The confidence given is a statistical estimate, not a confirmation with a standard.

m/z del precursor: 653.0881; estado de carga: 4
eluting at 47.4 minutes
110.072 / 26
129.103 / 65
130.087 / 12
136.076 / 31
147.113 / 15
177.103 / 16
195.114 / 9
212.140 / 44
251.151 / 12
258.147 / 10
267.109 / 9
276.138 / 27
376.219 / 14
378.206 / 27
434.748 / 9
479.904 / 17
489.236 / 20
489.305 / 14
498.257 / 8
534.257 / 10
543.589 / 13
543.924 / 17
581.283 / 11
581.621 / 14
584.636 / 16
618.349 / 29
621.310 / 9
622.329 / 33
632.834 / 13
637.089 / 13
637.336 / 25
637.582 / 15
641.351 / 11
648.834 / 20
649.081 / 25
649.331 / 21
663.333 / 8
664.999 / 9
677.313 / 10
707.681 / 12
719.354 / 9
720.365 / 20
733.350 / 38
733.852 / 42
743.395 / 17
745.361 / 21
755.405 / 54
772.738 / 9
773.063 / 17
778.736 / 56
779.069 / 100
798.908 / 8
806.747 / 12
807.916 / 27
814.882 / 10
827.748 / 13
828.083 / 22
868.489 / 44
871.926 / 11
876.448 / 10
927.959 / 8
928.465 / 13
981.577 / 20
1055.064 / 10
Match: KM[+15.9949]PEKDLHEGFHYIIHELTQK
Reliability: firm
Modified residues: oxidation on M2; Monoisotopic mass: 2608.3108 Da; Intensity explained: 88%; Backbone bonds with an ion: 15 of 20; From protein: Serpin A12 (SERPINA12, Q8IW75); Protein positions: 106-126; Measured neutral mass: 2608.323 Da; Residues whose order the peaks leave open: P3-D6, G10-F11, T19-Q20
Ion assignments:
110.072,imm H
129.103,y(1)-H2O
130.087,y(1)-NH3
136.076,imm Y
147.113,y(1)
212.140,b(2)-CH4SO
251.151,int. LH
258.147,y(2)-NH3
267.109,int. HE
276.138,b(2)
376.219,y(3)
378.206,y(6)++
434.748,y(7)++
489.236,b(12)+++
489.305,y(4)
498.257,b(8)++
543.589,b(13)+++
543.924,b(13)+++ 13C
581.283,b(14)+++
581.621,b(14)+++ 13C
584.636,y(14)+++
618.349,y(5)
622.329,y(15)+++
632.834,y(10)-NH3++
637.089,prec-CH4SO++++
637.336,prec-CH4SO++++ 13C
637.582,prec-CH4SO++++ 13C2
641.351,y(10)++
648.834,prec-NH3++++
649.081,prec-NH3++++ 13C
649.331,prec-NH3++++ 13C2
707.681,b(17)+++
720.365,int. PEKDLH
733.350,b(12)++
733.852,b(12)++ 13C
743.395,y(12)++
745.361,b(6)
755.405,y(6)
778.736,y(19)+++
779.069,y(19)+++ 13C
798.908,y(13)-H2O++
807.916,y(13)++
814.882,b(13)++
827.748,y(20)+++
828.083,y(20)+++ 13C
868.489,y(7)
876.448,y(14)++
927.959,b(15)++
928.465,b(15)++ 13C
981.577,y(8)

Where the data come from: Taxonomy: Homo sapiens. Digestion was done with trypsin. Fragmentation by HCD.